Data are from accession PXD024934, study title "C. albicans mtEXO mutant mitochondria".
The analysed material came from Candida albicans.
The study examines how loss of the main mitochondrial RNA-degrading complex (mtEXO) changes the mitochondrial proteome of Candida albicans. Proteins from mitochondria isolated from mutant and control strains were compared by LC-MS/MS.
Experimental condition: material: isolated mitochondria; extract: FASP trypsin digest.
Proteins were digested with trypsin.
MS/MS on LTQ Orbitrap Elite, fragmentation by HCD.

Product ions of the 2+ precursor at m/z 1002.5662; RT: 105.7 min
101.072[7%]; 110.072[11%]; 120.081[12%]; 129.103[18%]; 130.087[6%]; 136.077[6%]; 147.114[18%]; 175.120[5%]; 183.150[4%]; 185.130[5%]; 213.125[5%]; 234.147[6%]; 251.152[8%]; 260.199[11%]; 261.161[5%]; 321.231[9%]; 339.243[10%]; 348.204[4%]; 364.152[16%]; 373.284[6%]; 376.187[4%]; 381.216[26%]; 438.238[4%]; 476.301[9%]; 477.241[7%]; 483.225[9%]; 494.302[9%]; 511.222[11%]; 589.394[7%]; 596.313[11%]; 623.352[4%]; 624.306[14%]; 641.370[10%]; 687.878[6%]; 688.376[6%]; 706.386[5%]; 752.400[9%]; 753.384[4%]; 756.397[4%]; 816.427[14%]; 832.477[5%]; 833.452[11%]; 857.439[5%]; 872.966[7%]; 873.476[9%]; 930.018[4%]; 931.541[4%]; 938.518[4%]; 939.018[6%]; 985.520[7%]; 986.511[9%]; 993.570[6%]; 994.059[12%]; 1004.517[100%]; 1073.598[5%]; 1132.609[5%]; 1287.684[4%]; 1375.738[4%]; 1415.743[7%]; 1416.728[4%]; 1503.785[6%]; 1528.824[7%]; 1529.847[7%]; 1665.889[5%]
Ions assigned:
147.114  y1 +K
260.199  y2 +L
373.284  y3 +L
1073.598  y9
1287.684  y11 +DV
1415.743  y12 +Q
1528.824  y13 +L
1665.889  y14 +H
833.452  y14++
938.518  y16++ +PI
339.243  b3 +KPI
476.301  b4 +H
589.394  b5 +L
832.477  b7 +QD
931.541  b8 +V
1132.609  b10 +SN
623.352  b11++ +L
687.878  b12++ +E
1503.785  b13 +E
752.400  b13++
816.427  b14++ +Q
872.966  b15++ +L
129.103  y1-H2O
130.087  y1-NH3
756.397  y13-NH3++
930.018  y16-NH3++
321.231  b3-H2O
993.570  precursor-H2O++
994.059  precursor-NH3++
348.204  int. PIH
101.072  imm Q
110.072  imm H
688.376  b12++ isotope
939.018  y16++ isotope
Putative IDs: {"KPIHLQDVSNLEEQLLK": "99%"}
Formula: C89H150N24O28 | Monoisotopic mass: 2003.1051 Da | Precursor mass error: +6.3 ppm | Cleavages seen: 14 of 16 | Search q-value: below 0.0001 | Protein: GPI ethanolamine phosphate transferase 1 (MCD4, Q5A3M6) | Taxon: Candida albicans | Order taken from the database: P2-I3, S9-N10